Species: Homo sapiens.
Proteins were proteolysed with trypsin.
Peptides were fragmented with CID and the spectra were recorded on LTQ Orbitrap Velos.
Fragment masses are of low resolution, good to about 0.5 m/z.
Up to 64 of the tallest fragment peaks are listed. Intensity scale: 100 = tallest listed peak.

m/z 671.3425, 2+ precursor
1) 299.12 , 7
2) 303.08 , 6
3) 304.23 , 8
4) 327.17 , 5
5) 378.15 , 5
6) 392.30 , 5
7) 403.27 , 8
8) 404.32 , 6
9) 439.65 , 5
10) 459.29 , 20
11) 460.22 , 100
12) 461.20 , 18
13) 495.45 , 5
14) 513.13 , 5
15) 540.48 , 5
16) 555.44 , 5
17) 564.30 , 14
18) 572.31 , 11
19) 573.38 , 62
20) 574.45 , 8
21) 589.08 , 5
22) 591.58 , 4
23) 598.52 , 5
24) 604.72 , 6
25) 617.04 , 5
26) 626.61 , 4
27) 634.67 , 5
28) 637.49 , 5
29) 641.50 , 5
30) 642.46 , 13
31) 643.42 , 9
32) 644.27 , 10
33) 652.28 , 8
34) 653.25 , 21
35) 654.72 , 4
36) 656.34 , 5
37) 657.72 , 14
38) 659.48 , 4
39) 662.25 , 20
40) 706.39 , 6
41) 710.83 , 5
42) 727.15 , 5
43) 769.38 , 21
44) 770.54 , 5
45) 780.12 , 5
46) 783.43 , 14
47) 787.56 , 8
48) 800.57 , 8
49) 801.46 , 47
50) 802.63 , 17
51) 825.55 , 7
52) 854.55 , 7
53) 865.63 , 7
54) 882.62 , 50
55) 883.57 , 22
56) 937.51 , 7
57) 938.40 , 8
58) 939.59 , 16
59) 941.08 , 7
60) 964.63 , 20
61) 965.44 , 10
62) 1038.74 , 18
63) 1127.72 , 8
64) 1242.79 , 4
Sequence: VDYYEVLGVQ[Deamidated]R (prob. 98%)
Modifications: deamidation on Q10
Chemical formula: C61H92N14O20
Theoretical neutral mass: 1340.6612 Da
Explained intensity: 64%
Bond coverage: 8 of 10
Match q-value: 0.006
Stretches of unproven order: E5-V6, Q10-R11
Explained peaks: y4 = 460.22 | y5 = 573.38 | b7 = 882.62 | y7 = 801.46 | b7 isotope = 883.57 | b6 = 769.38 | y8 = 964.63 | p-18^2 = 662.25 | y4 isotope = 461.20 | b9 = 1038.74 | y7 isotope = 802.63 | b8 = 939.59 | y7-18 = 783.43 | y9^2 = 564.30 | y8 isotope = 965.44 | y3 = 403.27 | b5-18 = 652.28 | y9 = 1127.72 | y5 isotope = 574.45 | y2 = 304.23 | a4 = 513.13 | b3 = 378.15 | b6 isotope = 770.54 | y10 = 1242.79